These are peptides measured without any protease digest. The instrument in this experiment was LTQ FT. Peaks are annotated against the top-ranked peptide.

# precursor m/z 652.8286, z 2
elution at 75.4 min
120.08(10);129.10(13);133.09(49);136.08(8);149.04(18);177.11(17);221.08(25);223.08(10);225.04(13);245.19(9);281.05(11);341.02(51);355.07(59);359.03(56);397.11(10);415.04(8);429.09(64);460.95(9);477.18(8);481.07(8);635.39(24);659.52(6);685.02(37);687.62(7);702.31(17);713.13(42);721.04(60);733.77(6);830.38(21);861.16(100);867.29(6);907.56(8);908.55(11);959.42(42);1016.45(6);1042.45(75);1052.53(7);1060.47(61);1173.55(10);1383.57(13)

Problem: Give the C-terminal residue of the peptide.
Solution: Leucine or isoleucine, written L/I.

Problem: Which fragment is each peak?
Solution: {"y2": 245.19, "b5": 702.31, "b6": 830.38, "b7": 959.42, "b8": 1060.47, "b9": 1173.55, "b8-H2O": 1042.45}

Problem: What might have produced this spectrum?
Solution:
1. REWTEQETLL - 99%

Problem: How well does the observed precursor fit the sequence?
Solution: m/z (calc) = 652.8277; error = +1.4 ppm.